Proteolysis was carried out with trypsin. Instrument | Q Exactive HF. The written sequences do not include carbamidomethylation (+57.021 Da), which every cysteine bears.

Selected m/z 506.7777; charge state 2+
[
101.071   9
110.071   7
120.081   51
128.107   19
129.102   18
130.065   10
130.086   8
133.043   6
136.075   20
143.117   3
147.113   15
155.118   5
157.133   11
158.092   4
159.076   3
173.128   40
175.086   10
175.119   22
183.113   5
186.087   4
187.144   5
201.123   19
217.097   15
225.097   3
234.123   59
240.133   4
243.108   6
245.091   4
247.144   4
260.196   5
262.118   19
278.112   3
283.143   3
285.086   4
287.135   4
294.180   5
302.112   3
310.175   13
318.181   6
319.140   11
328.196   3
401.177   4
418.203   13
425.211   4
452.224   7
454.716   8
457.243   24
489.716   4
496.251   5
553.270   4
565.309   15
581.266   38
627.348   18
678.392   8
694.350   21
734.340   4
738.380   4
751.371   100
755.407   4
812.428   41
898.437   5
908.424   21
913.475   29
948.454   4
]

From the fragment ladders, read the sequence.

In neutral form, the 2+ precursor at m/z 506.7777 has a mass of 1011.541 Da.

y ladder as read from the C-terminus, with water plus a proton (19.018) as the base:
y1 147.113: +128.095 = K
y2 310.175: +163.062 = Y
y3 457.243: +147.068 = F
y5 627.348: +170.105 = a gap that may be A + V, or G + L/I (this step gives no order)
y6 755.407: +128.059 = Q
y7 812.428: +57.021 = G
y8 913.475: +101.047 = T
Delta (MH+ - last y): 99.07 = V

So far the sequence reads VTGQ(170.105 Da)FYK, with masses in place of the unread parts.

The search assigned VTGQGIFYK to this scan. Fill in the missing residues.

GI accounts for the 170.105 gap (calc. 170.106).
Peptide mass: 1011.539 Da (calculated).

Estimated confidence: 99%
Peak annotations: 101.07 imm Q, 120.08 imm F, 129.10 y1-H2O, 130.09 y1-NH3, 136.08 imm Y, 147.11 y1, 173.13 a2, 183.11 b2-H2O, 201.12 b2, 240.13 b3-H2O, 243.11 int. GQG, 287.14 int. TGQ, 310.18 y2, 318.18 int. GIF, 425.21 b5-H2O, 457.24 y3, 627.35 y5, 738.38 y6-NH3, 755.41 y6, 812.43 y7, 913.48 y8
Probable second peptide in the scan: NFGLYNER (2+, m/z 506.75): 175.12 y1, 262.12 b2, 319.14 b3, 418.20 y3, 581.27 y4, 694.35 y5, 751.37 y6, 898.44 y7